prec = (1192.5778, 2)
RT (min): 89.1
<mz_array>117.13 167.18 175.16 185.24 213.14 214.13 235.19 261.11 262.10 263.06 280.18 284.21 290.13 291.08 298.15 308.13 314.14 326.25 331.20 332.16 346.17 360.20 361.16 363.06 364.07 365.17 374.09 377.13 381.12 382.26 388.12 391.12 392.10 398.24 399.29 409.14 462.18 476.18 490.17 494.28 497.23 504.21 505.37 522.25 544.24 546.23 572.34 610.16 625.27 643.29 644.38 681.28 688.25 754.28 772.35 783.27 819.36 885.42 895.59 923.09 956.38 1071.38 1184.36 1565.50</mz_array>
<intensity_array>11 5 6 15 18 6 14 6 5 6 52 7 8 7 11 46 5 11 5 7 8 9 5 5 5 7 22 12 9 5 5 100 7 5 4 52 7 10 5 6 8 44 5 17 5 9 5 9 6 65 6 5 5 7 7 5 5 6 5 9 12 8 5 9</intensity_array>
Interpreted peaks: {"391.12": "b3-H2O", "643.29": "y5", "280.18": "a2", "409.14": "b3", "308.13": "b2", "504.21": "b4-H2O", "522.25": "b4", "956.38": "y8", "117.13": "a1", "1565.50": "y13", "546.23": "y4", "923.09": "y16-H2O++", "381.12": "a3 or y3-H2O", "290.13": "b2-H2O", "1071.38": "y9", "754.28": "y6-H2O", "772.35": "y6", "885.42": "y7", "494.28": "a4", "644.38": "y5 isotope", "625.27": "y5-H2O", "262.10": "y2", "783.27": "y13++", "819.36": "b7", "688.25": "b6-H2O", "505.37": "b4-H2O isotope"}
Assignment: [Carbamidomethyl]-SYTLPSLPYAYDALEPFHDK - toss-up, 55% or [Carbamidomethyl]-SYTLPSLPYAYDALEPHFDK - long shot, 20%
These differ by one swap of neighbours.
Measured neutral mass: 2383.141 Da

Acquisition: In terms of species, the sample is from Salmonella phage SPN3US. The enzyme used for digestion was trypsin. Note that the instrument was Orbitrap Fusion Lumos. Fragments were measured at unit resolution, so match them within 0.5 m/z.